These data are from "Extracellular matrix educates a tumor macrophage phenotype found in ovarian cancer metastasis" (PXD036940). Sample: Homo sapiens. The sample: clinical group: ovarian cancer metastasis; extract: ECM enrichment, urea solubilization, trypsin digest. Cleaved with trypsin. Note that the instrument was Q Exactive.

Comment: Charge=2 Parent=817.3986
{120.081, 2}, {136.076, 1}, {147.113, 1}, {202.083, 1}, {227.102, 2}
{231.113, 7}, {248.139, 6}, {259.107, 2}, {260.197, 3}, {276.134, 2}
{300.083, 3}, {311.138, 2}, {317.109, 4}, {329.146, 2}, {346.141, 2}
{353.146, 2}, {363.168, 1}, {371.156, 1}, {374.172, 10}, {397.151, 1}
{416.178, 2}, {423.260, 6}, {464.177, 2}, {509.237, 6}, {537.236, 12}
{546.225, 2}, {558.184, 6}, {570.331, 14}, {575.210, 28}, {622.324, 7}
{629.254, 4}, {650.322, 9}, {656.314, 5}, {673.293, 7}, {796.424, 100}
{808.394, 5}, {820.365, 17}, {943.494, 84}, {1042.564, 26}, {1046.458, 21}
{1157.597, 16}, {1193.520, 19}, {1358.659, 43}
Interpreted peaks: F immonium 120.081; Y immonium 136.076; y1 147.113; internal SN 202.083; internal PE 227.102; a2 248.139; b2-NH3 259.107; y2 260.197; b2 276.134; internal FY 311.138; internal SND 317.109; internal NDV 329.146; b3-NH3 346.141; b3 363.168; internal FPE 374.172; internal SNDV 416.178; y3 423.260; internal FSND 464.177; internal PEFY 537.236; y4 570.331; b5-NH3 575.210; internal PEFYL 650.322; b6-H2O 673.293; y6 796.424; parent-H2O++ 808.394; b7-H2O 820.365; y7 943.494; y8 1042.564; b9-H2O 1046.458; y9 1157.597; b10-H2O 1193.520; y11 1358.659
Call: QFSNDVFPEFYLK
Probability: 99%
Formula: C79H108N16O22; Calculated monoisotopic mass: 1632.7824 Da; Bond coverage: 10 of 12; Protein: Collagen alpha-3(VI) chain (COL6A3, P12111); Residues: 1479-1491; Precursor neutral mass: 1632.783 Da; Specificity: one end was not made by the enzyme; Stretches of unproven order: Q1-F2, P8-E9